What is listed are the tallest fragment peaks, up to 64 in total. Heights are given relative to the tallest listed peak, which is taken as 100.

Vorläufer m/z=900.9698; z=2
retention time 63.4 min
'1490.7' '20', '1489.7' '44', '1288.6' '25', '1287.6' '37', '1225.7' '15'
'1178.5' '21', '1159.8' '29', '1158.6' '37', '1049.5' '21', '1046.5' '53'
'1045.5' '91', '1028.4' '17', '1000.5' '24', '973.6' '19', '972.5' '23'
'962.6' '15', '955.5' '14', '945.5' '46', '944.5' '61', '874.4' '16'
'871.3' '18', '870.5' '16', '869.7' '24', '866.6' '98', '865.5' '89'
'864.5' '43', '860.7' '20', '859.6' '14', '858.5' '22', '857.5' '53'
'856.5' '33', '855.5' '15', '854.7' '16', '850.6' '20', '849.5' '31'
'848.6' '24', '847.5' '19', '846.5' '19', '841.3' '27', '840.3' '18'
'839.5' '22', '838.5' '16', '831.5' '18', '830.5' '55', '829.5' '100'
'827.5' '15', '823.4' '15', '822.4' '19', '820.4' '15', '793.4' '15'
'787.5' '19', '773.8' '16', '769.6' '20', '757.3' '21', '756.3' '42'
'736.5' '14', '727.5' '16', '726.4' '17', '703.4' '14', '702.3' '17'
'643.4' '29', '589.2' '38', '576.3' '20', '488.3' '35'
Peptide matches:
1) LDWVEITDPGVLATSGK (0.90)
Modifications: none | Molecular formula: C81H129N19O27 | Theoretical neutral mass: 1799.9305 Da | Mass error: -3.0 ppm | Backbone bonds with an ion: 6 of 16 | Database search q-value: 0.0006 | Protein: Gamma-glutamylcyclotransferase AIG2-like domain-containing protein (PP_5724, A0A140FWS9) | Location: 43-59
Fragment ions: 576.3 y6, 643.4 b5, 756.3 b6, 757.3 b6 M+1, 829.5 y9, 830.5 y9 M+1, 839.5 b7-H2O, 857.5 b7, 858.5 b7 M+1, 944.5 y10, 945.5 y10 M+1, 972.5 b8, 1045.5 y11, 1046.5 y11 M+1, 1158.6 y12, 1159.8 y12 M+1, 1225.7 b11, 1287.6 y13, 1288.6 y13 M+1

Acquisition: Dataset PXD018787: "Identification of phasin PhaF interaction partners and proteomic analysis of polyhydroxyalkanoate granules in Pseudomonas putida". Taxonomy: Pseudomonas putida KT2440. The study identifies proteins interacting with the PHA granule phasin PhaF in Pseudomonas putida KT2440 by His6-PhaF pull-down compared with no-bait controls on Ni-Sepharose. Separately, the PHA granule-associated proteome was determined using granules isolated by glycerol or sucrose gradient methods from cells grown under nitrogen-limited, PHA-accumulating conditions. Conditions of this sample: strain: KT2440; material: PHA granules; medium: M63 nitrogen-limited minimal medium with 15 mM sodium octanoate; time: 24 hours; extract: sucrose gradient granule isolation. The enzyme used for digestion was trypsin. How were the spectra acquired? On LTQ Orbitrap Velos, using CID. Low-resolution MS/MS; allow 0.5 m/z on fragment masses.